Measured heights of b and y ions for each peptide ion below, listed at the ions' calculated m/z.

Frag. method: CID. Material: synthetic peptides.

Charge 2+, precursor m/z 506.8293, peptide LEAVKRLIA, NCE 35
BEGIN PEAKS
203.139  4 (y2);
243.134  34 (b2);
300.713  5 (y5(2+));
314.171  23 (b3);
316.223  1 (y3);
349.221  2 (b6(2+));
350.247  6 (y6(2+));
385.766  100 (y7(2+));
405.763  14 (b7(2+));
413.239  8 (b4);
450.287  34 (y8(2+));
462.305  39 (b8(2+));
472.324  18 (y4);
541.334  2 (b5);
600.419  40 (y5);
697.436  6 (b6);
699.488  23 (y6);
770.525  47 (y7);
810.520  15 (b7);
899.567  3 (y8)
END PEAKS

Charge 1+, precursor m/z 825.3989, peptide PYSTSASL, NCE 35
BEGIN PEAKS
261.123  16 (b2);
290.171  3 (y3);
348.155  29 (b3);
377.203  3 (y4);
449.203  25 (b4);
478.251  16 (y5);
536.235  25 (b5);
565.283  31 (y6);
607.272  81 (b6);
694.304  100 (b7);
728.346  9 (y7)
END PEAKS

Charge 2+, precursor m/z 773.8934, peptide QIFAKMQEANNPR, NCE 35
BEGIN PEAKS
272.172  21 (y2);
386.215  21 (y3);
460.255  14 (b4);
488.750  7 (b8(2+));
500.258  21 (y4);
544.269  14 (y9(2+));
571.295  43 (y5);
579.788  7 (y10(2+));
581.290  7 (b10(2+));
588.350  14 (b5);
653.322  36 (y11(2+));
686.838  7 (b12(2+));
700.337  36 (y6);
709.864  71 (y12(2+));
719.391  29 (b6);
828.396  50 (y7);
959.436  100 (y8);
976.492  7 (b8);
1087.531  29 (y9);
1158.568  14 (y10);
1305.637  14 (y11)
END PEAKS

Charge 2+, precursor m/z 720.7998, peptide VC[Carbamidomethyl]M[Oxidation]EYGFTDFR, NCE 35
BEGIN PEAKS
260.106  20 (b2);
322.187  46 (y2);
343.169  1 (y5(2+));
407.142  7 (b3);
437.214  20 (y3);
536.184  21 (b4);
538.262  44 (y4);
591.250  15 (y9(2+));
671.266  70 (y10(2+));
685.330  21 (y5);
699.248  42 (b5);
742.352  100 (y6);
756.269  9 (b6);
903.338  30 (b7);
905.415  56 (y7);
1004.385  8 (b8);
1034.458  44 (y8);
1119.412  27 (b9);
1181.493  91 (y9);
1266.481  7 (b10)
END PEAKS

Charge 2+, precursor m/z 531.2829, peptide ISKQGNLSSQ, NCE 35
BEGIN PEAKS
201.123  24 (b2);
234.108  21 (y2);
257.653  3 (b5(2+));
314.674  6 (b6(2+));
321.140  24 (y3);
329.218  8 (b3);
371.216  8 (b7(2+));
414.732  10 (b8(2+));
431.225  16 (y8(2+));
434.225  29 (y4);
457.277  36 (b4);
458.248  19 (b9(2+));
474.741  36 (y9(2+));
514.298  57 (b5);
548.267  14 (y5);
605.289  16 (y6);
628.341  38 (b6);
733.348  40 (y7);
741.425  52 (b7);
828.457  41 (b8);
861.442  100 (y8);
915.489  35 (b9);
948.474  30 (y9)
END PEAKS

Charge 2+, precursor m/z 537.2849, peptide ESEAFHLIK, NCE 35
BEGIN PEAKS
260.197  20 (y2);
373.281  40 (y3);
472.764  60 (y8(2+));
510.340  100 (y4);
657.408  100 (y5);
728.445  80 (y6);
814.373  20 (b7);
857.488  40 (y7);
927.457  60 (b8)
END PEAKS

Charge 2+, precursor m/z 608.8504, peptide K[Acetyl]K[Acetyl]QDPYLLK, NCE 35
BEGIN PEAKS
260.197  9 (y2);
341.218  26 (b2);
373.281  6 (y3);
422.714  2 (b6(2+));
469.277  9 (b3);
479.256  3 (b7(2+));
523.798  1 (y8(2+));
536.344  3 (y4);
584.304  79 (b4);
633.397  100 (y5);
681.357  1 (b5);
748.424  18 (y6);
844.420  11 (b6);
876.483  44 (y7);
957.504  23 (b7);
1046.588  5 (y8);
1070.588  21 (b8)
END PEAKS

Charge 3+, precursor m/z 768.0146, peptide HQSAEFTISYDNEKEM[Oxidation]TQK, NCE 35
BEGIN PEAKS
266.125  9 (b2);
376.219  3 (y3);
390.700  3 (y6(2+));
401.180  1 (b7(2+));
424.194  1 (b4);
501.238  3 (b9(2+));
512.242  10 (y8(2+));
523.254  5 (y4);
553.237  6 (b5);
569.756  3 (y9(2+));
651.288  5 (y10(2+));
652.297  10 (y5);
694.804  8 (y11(2+));
700.305  8 (b6);
751.346  16 (y12(2+));
761.826  3 (b13(2+));
780.392  5 (y6);
801.353  10 (b7);
875.404  10 (y14(2+));
890.395  6 (b15(2+));
909.435  4 (y7);
914.437  11 (b8);
939.925  6 (y15(2+));
963.912  1 (b16(2+));
975.443  15 (y16(2+));
1001.469  6 (b9);
1014.436  3 (b17(2+));
1018.959  100 (y17(2+));
1023.478  6 (y8);
1078.465  5 (b18(2+));
1082.989  33 (y18(2+));
1138.505  6 (y9);
1164.532  1 (b10);
1279.559  4 (b11);
1301.568  4 (y10);
1388.600  6 (y11);
1522.645  3 (b13)
END PEAKS

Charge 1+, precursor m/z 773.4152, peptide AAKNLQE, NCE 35
BEGIN PEAKS
271.176  3 (b3);
276.119  8 (y2);
385.219  29 (b4);
389.203  2 (y3);
498.303  98 (b5);
503.246  11 (y4);
626.362  100 (b6);
631.341  51 (y5);
702.378  5 (y6)
END PEAKS

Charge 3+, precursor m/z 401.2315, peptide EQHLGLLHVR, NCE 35
BEGIN PEAKS
175.119  7 (y1);
206.127  27 (y3(2+));
258.108  2 (b2);
262.669  20 (y4(2+));
274.187  23 (y2);
319.211  6 (y5(2+));
347.722  100 (y6(2+));
396.224  7 (b7(2+));
404.264  23 (y7(2+));
411.246  54 (y3);
464.754  2 (b8(2+));
472.793  29 (y8(2+));
514.288  1 (b9(2+));
524.330  20 (y4);
637.414  1 (y5);
694.436  5 (y6)
END PEAKS

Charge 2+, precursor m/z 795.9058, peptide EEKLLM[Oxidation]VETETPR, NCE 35
BEGIN PEAKS
272.172  14 (y2);
373.219  36 (y3);
500.271  36 (b4);
502.262  14 (y4);
603.310  64 (y5);
613.356  29 (b5);
666.863  93 (y11(2+));
731.385  64 (y12(2+));
732.352  86 (y6);
760.391  29 (b6);
831.421  57 (y7);
859.459  7 (b7);
978.456  79 (y8);
988.502  14 (b8);
1091.540  100 (y9);
1204.624  57 (y10);
1218.592  21 (b10);
1319.640  14 (b11)
END PEAKS

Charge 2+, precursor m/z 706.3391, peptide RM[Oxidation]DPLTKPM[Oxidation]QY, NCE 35
BEGIN PEAKS
310.140  6 (y2);
419.171  77 (b3);
457.175  4 (y3);
551.773  2 (b9(2+));
554.228  64 (y4);
615.802  8 (b10(2+));
629.308  13 (b5);
682.323  13 (y5);
730.355  13 (b6);
783.371  6 (y6);
858.450  58 (b7);
993.507  100 (y8);
1102.538  2 (b9)
END PEAKS

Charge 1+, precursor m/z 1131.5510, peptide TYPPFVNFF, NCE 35
BEGIN PEAKS
705.361  4 (b6);
770.387  1 (y6);
819.404  4 (b7);
867.440  100 (y7);
966.472  20 (b8);
1030.503  1 (y8)
END PEAKS